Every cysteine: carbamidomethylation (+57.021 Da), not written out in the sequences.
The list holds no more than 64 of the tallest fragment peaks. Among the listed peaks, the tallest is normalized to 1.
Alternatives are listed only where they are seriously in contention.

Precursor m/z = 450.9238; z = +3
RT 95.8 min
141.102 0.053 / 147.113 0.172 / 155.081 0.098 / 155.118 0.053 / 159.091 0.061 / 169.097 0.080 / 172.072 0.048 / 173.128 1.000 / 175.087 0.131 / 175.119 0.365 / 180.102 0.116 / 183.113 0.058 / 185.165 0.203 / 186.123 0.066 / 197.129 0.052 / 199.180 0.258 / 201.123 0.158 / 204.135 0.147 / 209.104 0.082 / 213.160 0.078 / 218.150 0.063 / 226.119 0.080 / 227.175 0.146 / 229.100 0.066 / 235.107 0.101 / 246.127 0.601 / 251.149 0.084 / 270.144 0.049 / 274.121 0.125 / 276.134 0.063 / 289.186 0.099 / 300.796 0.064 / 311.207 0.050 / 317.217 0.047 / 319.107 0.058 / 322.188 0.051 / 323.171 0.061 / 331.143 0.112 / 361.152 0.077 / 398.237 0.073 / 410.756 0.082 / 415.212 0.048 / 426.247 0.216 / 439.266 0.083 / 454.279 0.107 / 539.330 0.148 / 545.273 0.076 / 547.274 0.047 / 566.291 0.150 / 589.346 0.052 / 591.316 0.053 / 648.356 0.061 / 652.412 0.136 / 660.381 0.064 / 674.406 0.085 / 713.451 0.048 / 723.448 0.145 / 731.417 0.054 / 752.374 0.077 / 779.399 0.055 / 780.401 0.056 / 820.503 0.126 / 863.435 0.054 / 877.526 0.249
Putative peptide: SLCLGPALIHAAK (prob. 99%)
Modifications: only the fixed ones | Matched intensity: 40% | Bond coverage: 11 of 12 | Source protein: Succinate dehydrogenase cytochrome b560 subunit, mitochondrial (Sdhc, F7FI92) | Residues: 105-117
Annotation:
| m/z | ion |
|---|---|
| 147.113 | y(1) |
| 218.150 | y(2) |
| 289.186 | y(3) |
| 426.247 | y(4) |
| 539.330 | y(5) |
| 652.412 | y(6) |
| 723.448 | y(7) |
| 820.503 | y(8) |
| 410.756 | y(8)²⁺ |
| 877.526 | y(9) |
| 439.266 | y(9)²⁺ |
| 201.123 | b(2) |
| 361.152 | b(3) |
| 183.113 | b(2)-H2O |
| 173.128 | a(2) |
| 226.119 | int(GPA) |
| 322.188 | int(IHA) |
| 331.143 | int(CLG) |
Likely also present: LLGNM[Oxidation]IVIM[Oxidation]MGHHLGK, 4+, precursor 449.74. Ions: y(2) 204.135, b(2) 227.175, y(3) 317.217, b(4) 398.237, y(4) 454.279, b(5) 545.273, y(6) 648.356, y(7) 779.399

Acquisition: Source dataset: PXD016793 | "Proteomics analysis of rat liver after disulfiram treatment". Sample species: Rattus norvegicus. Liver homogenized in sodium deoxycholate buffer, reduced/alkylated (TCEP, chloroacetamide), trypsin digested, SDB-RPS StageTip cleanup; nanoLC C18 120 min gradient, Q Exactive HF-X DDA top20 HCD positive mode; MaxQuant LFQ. Conditions of this sample: strain: Sprague-Dawley; material: liver; treatment: none (standard diet alone); dose: 0 mg/kg body weight; medium: standard diet; time: 12 weeks. Enzyme: trypsin. MS2 fragmentation method: HCD.